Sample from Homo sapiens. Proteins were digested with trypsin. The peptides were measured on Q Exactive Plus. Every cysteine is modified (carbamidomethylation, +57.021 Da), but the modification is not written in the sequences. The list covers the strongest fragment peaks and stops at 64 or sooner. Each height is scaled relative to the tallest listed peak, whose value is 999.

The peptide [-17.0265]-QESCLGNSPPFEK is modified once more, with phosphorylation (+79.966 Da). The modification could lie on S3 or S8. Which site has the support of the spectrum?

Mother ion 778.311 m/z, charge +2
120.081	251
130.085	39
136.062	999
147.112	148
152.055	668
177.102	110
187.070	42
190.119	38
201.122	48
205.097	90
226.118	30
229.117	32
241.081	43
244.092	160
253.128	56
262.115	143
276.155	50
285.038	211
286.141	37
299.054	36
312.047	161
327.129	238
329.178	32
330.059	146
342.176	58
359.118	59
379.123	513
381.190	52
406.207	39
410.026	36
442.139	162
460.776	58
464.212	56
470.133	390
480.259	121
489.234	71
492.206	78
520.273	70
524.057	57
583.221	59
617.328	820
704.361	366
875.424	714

Ion evidence (y6 at 704.361 and y8 at 875.424) fits S3, not S8. The modification is assigned to S3: [-17.0265]-QES[+79.9663]CLGNSPPFEK.

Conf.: high
Ions assigned:
m/z 120.081: imm(F)
m/z 130.085: y1-NH3
m/z 147.112: y1
m/z 241.081: b2
m/z 276.155: y2
m/z 470.133: b4-H3PO4
m/z 520.273: y4
m/z 583.221: b5-H3PO4
m/z 617.328: y5
m/z 704.361: y6
m/z 875.424: y8